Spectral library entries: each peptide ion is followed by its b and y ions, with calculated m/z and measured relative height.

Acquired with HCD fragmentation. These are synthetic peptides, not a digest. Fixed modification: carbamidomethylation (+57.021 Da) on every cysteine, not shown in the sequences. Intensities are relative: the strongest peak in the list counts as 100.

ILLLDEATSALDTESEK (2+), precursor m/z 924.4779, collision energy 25
Mz 147.113 Int 5 = y1
Mz 227.175 Int 100 = b2
Mz 276.155 Int 3 = y2
Mz 340.259 Int 89 = b3
Mz 363.187 Int 15 = y3
Mz 453.344 Int 13 = b4
Mz 492.230 Int 8 = y4
Mz 568.370 Int 15 = b5
Mz 593.278 Int 18 = y5
Mz 697.413 Int 13 = b6
Mz 708.305 Int 36 = y6
Mz 754.852 Int 4 = y14^2+
Mz 768.450 Int 16 = b7
Mz 811.394 Int 15 = y15^2+
Mz 821.389 Int 33 = y7
Mz 867.936 Int 5 = y16^2+
Mz 869.498 Int 6 = b8
Mz 892.426 Int 35 = y8
Mz 956.530 Int 3 = b9
Mz 979.458 Int 59 = y9
Mz 1027.567 Int 5 = b10
Mz 1080.505 Int 78 = y10
Mz 1140.651 Int 3 = b11
Mz 1151.543 Int 58 = y11
Mz 1255.678 Int 2 = b12
Mz 1280.585 Int 38 = y12
Mz 1395.612 Int 83 = y13
Mz 1508.696 Int 43 = y14
Mz 1621.780 Int 21 = y15

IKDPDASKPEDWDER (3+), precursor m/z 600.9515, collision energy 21
Mz 175.119 Int 2 = y1
Mz 242.186 Int 20 = b2
Mz 304.162 Int 24 = y2
Mz 357.213 Int 22 = b3
Mz 428.232 Int 2 = b8^2+
Mz 473.699 Int 8 = y7^2+
Mz 569.293 Int 3 = b5
Mz 581.262 Int 2 = y9^2+
Mz 598.793 Int 4 = b11^2+
Mz 605.268 Int 4 = y4
Mz 616.781 Int 8 = y10^2+
Mz 674.294 Int 2 = y11^2+
Mz 722.821 Int 67 = y12^2+
Mz 727.362 Int 2 = b7
Mz 749.346 Int 33 = b13^2+
Mz 780.334 Int 100 = y13^2+
Mz 813.868 Int 1 = b14^2+
Mz 844.382 Int 6 = y14^2+
Mz 855.457 Int 3 = b8
Mz 946.390 Int 7 = y7

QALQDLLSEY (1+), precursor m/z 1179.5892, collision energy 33
Mz 200.103 Int 29 = b2
Mz 313.187 Int 100 = b3
Mz 398.156 Int 13 = y3
Mz 441.246 Int 32 = b4
Mz 511.240 Int 13 = y4
Mz 556.273 Int 63 = b5
Mz 624.324 Int 21 = y5
Mz 669.357 Int 61 = b6
Mz 782.441 Int 18 = b7
Mz 869.473 Int 13 = b8
Mz 980.494 Int 18 = y8

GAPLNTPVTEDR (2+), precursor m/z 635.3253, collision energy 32
Mz 129.066 Int 2 = b2
Mz 175.119 Int 13 = y1
Mz 226.119 Int 19 = b3
Mz 290.146 Int 9 = y2
Mz 339.203 Int 3 = b4
Mz 358.682 Int 3 = y6^2+
Mz 409.206 Int 4 = y7^2+
Mz 419.188 Int 2 = y3
Mz 453.246 Int 2 = b5
Mz 520.236 Int 8 = y4
Mz 554.293 Int 3 = b6
Mz 571.296 Int 45 = y10^2+
Mz 619.305 Int 4 = y5
Mz 716.357 Int 100 = y6
Mz 817.405 Int 31 = y7
Mz 931.448 Int 69 = y8
Mz 1044.532 Int 17 = y9
Mz 1141.585 Int 4 = y10

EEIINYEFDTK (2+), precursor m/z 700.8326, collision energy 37
Mz 147.113 Int 13 = y1
Mz 248.160 Int 58 = y2
Mz 259.092 Int 100 = b2
Mz 363.187 Int 25 = y3
Mz 372.177 Int 12 = b3
Mz 510.256 Int 37 = y4
Mz 639.298 Int 20 = y5
Mz 802.362 Int 21 = y6
Mz 916.405 Int 31 = y7
Mz 1029.489 Int 16 = y8
Mz 1142.573 Int 4 = y9

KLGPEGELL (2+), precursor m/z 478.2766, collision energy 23
Mz 132.102 Int 60 = y1
Mz 242.186 Int 5 = b2
Mz 245.186 Int 23 = y2
Mz 299.208 Int 2 = b3
Mz 356.187 Int 7 = b7^2+
Mz 412.729 Int 7 = b8^2+
Mz 431.250 Int 1 = y4
Mz 525.303 Int 8 = b5
Mz 582.325 Int 3 = b6
Mz 657.345 Int 2 = y6
Mz 711.367 Int 74 = b7
Mz 714.367 Int 6 = y7
Mz 824.451 Int 100 = b8

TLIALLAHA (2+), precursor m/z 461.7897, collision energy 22
Mz 215.139 Int 73 = b2
Mz 227.114 Int 7 = y2
Mz 298.151 Int 6 = y3
Mz 328.223 Int 16 = b3
Mz 354.724 Int 17 = y7^2+
Mz 399.260 Int 8 = b4
Mz 411.235 Int 9 = y4
Mz 417.266 Int 2 = b8^2+
Mz 512.344 Int 3 = b5
Mz 524.319 Int 20 = y5
Mz 595.356 Int 61 = y6
Mz 708.440 Int 100 = y7
Mz 821.524 Int 1 = y8

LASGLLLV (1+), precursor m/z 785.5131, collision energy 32
Mz 185.128 Int 6 = b2
Mz 231.170 Int 13 = y2
Mz 272.160 Int 3 = b3
Mz 329.182 Int 52 = b4
Mz 442.266 Int 100 = b5
Mz 555.350 Int 57 = b6
Mz 668.434 Int 10 = b7

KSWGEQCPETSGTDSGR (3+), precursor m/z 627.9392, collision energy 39
Mz 175.119 Int 25 = y1
Mz 216.134 Int 9 = b2
Mz 232.140 Int 6 = y2
Mz 294.642 Int 2 = b5^2+
Mz 319.172 Int 100 = y3
Mz 358.672 Int 6 = b6^2+
Mz 402.214 Int 11 = b3
Mz 434.199 Int 18 = y4
Mz 438.687 Int 6 = b7^2+
Mz 459.235 Int 5 = b4
Mz 503.725 Int 3 = y10^2+
Mz 535.247 Int 16 = y5
Mz 588.278 Int 24 = b5
Mz 592.269 Int 59 = y6
Mz 679.301 Int 74 = y7
Mz 716.336 Int 25 = b6
Mz 780.348 Int 68 = y8
Mz 876.367 Int 21 = b7
Mz 877.358 Int 8 = y16^2+
Mz 909.391 Int 15 = y9
Mz 1006.444 Int 25 = y10
Mz 1102.462 Int 2 = b9
Mz 1166.474 Int 1 = y11

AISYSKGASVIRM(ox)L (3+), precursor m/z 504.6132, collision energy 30
Mz 132.102 Int 3 = y1
Mz 185.128 Int 19 = b2
Mz 272.160 Int 2 = b3
Mz 279.137 Int 1 = y2
Mz 435.238 Int 5 = y3
Mz 482.759 Int 1 = b10^2+
Mz 495.792 Int 8 = y9^2+
Mz 539.308 Int 16 = y10^2+
Mz 548.323 Int 9 = y4
Mz 620.840 Int 10 = y11^2+
Mz 647.391 Int 4 = y5
Mz 664.356 Int 100 = y12^2+
Mz 720.898 Int 4 = y13^2+
Mz 734.423 Int 6 = y6
Mz 805.460 Int 4 = y7
Mz 862.482 Int 19 = y8
Mz 990.576 Int 2 = y9
Mz 1077.594 Int 3 = b11

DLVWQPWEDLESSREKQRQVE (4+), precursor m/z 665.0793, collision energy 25
Mz 148.060 Int 5 = y1
Mz 229.118 Int 66 = b2
Mz 328.187 Int 29 = b3
Mz 514.266 Int 5 = b4
Mz 578.287 Int 2 = y14^3+
Mz 623.829 Int 2 = y10^2+
Mz 640.313 Int 1 = y15^3+
Mz 642.325 Int 3 = b5
Mz 659.347 Int 4 = y5
Mz 672.664 Int 84 = y16^3+
Mz 688.350 Int 5 = y11^2+
Mz 709.676 Int 55 = b17^3+
Mz 715.350 Int 25 = y17^3+
Mz 744.892 Int 4 = y12^2+
Mz 777.377 Int 63 = y18^3+
Mz 802.405 Int 9 = y13^2+
Mz 810.400 Int 33 = y19^3+
Mz 866.927 Int 8 = y14^2+
Mz 959.966 Int 3 = y15^2+
Mz 999.981 Int 1 = b16^2+
Mz 1008.493 Int 100 = y16^2+
Mz 1064.011 Int 2 = b17^2+
Mz 1072.522 Int 7 = y17^2+

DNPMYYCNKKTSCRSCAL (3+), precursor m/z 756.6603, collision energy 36
Mz 132.102 Int 7 = y1
Mz 203.139 Int 4 = y2
Mz 230.077 Int 72 = b2
Mz 327.130 Int 27 = b3
Mz 363.170 Int 3 = y3
Mz 458.170 Int 11 = b4
Mz 541.758 Int 5 = y9^2+
Mz 605.805 Int 8 = y10^2+
Mz 606.303 Int 14 = y5
Mz 662.827 Int 8 = y11^2+
Mz 742.842 Int 37 = y12^2+
Mz 766.333 Int 12 = y6
Mz 824.374 Int 53 = y13^2+
Mz 853.365 Int 41 = y7
Mz 905.905 Int 92 = y14^2+
Mz 954.413 Int 100 = y8
Mz 971.426 Int 54 = y15^2+
Mz 1019.952 Int 31 = y16^2+
Mz 1082.508 Int 56 = y9
Mz 1210.603 Int 14 = y10
Mz 1324.646 Int 13 = y11
Mz 1484.677 Int 3 = y12

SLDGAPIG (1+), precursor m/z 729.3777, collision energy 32
Mz 189.123 Int 6 = y2
Mz 201.123 Int 6 = b2
Mz 286.176 Int 100 = y3
Mz 316.150 Int 3 = b3
Mz 357.213 Int 3 = y4
Mz 373.172 Int 4 = b4
Mz 444.209 Int 4 = b5
Mz 541.262 Int 2 = b6

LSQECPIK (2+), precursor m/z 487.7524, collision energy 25
Mz 147.113 Int 19 = y1
Mz 201.123 Int 35 = b2
Mz 260.197 Int 2 = y2
Mz 329.182 Int 2 = b3
Mz 357.250 Int 21 = y3
Mz 387.694 Int 29 = y6^2+
Mz 431.210 Int 18 = y7^2+
Mz 458.225 Int 4 = b4
Mz 517.280 Int 18 = y4
Mz 618.255 Int 3 = b5
Mz 646.323 Int 38 = y5
Mz 715.308 Int 3 = b6
Mz 774.381 Int 74 = y6
Mz 828.392 Int 7 = b7
Mz 861.413 Int 100 = y7